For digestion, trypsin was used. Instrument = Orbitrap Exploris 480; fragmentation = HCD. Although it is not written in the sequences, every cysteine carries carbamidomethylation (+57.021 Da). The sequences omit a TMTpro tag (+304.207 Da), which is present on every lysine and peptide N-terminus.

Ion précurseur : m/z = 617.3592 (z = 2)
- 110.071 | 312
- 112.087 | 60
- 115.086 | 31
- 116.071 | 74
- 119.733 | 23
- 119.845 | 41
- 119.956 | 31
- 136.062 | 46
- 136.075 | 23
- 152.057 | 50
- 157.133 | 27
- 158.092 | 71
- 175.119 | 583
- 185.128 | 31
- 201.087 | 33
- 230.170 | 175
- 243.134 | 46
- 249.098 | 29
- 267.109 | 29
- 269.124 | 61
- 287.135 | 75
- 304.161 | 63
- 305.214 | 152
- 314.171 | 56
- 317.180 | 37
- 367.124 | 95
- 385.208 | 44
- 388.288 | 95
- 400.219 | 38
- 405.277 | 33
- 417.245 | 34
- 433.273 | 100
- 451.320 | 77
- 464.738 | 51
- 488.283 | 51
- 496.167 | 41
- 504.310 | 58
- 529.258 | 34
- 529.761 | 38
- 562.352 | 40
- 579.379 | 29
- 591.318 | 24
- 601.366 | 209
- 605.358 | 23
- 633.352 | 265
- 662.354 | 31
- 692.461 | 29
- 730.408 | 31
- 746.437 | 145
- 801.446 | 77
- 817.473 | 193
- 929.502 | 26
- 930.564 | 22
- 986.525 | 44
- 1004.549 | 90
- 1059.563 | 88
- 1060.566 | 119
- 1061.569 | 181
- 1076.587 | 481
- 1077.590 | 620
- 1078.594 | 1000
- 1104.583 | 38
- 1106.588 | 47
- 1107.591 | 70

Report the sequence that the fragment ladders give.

A neutral mass of 1232.704 Da follows from the precursor at m/z 617.3592 with charge 2+.

The y ions, taken from the C-terminus, build up from water plus a proton (19.018):
y1 175.119: +156.101 = R
y2 304.161: +129.042 = E
y3 417.245: +113.084 = L/I
y4 488.283: +71.038 = A
y5 601.366: +113.083 = L/I
y6 730.408: +129.042 = E
y7 801.446: +71.038 = A
MH+ minus the last y ion: 432.27 = Q with the terminal +304.21

b ions in order from the N-terminus, measured from a proton (1.007):
b1 433.273: +432.266 = Q with the terminal +304.21
b2 504.310: +71.037 = A
b3 633.352: +129.042 = E
b4 746.437: +113.085 = L/I
b5 817.473: +71.036 = A
b6 930.564: +113.091 = L/I
From the last b ion up to MH+ less water: 285.14 = a gap that could be E + R, or V + W

The matched peptide reads QAELAIER and has a calculated mass of 1232.705 Da. Telling L from I takes more than these masses.

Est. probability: 99%
Peak assignments: {"175.119": "y1", "304.161": "y2", "417.245": "y3", "488.283": "y4", "601.366": "y5", "730.408": "y6", "801.446": "y7", "433.273": "b1", "504.310": "b2", "633.352": "b3", "746.437": "b4", "817.473": "b5", "930.564": "b6", "158.092": "y1-NH3", "287.135": "y2-NH3", "400.219": "y3-NH3", "405.277": "a1", "605.358": "a3", "314.171": "internal AEL", "385.208": "internal AELA", "112.087": "imm(R-NH3)", "305.214": "cleaved tag"}